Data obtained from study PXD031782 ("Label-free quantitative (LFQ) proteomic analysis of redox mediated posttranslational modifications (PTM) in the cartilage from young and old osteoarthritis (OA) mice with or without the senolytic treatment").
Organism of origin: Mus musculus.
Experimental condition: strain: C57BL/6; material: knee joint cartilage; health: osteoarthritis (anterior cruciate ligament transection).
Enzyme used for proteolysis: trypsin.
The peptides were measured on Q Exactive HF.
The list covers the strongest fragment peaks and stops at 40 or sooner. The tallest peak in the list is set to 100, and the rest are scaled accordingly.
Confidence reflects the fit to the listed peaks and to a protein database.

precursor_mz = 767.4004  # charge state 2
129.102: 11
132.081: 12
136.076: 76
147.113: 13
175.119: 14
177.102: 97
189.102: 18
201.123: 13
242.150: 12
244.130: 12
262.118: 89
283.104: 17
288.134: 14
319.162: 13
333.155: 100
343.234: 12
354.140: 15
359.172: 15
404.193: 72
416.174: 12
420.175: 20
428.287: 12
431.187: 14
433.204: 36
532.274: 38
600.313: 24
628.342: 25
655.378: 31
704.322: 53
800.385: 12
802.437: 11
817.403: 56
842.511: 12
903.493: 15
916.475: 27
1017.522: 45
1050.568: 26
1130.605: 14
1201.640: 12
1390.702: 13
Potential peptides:
1. [Carbamidomethyl]-FGAALTVLGDVNGDK, probability 0.70
Measured neutral mass: 1532.786 Da
Labelled peaks: 129.102: y1-H2O | 147.113: y1 | 177.102: a1 | 201.123: int TV | 244.130: y2-H2O | 262.118: b2 | 319.162: y3 | 333.155: b3 | 404.193: b4 | 416.174: y4-NH3 | 433.204: y4 | 532.274: y5 | 600.313: b6-H2O | 704.322: y7 | 800.385: y8-NH3 | 817.403: y8 | 916.475: y9 | 1017.522: y10 | 1130.605: y11 | 1201.640: y12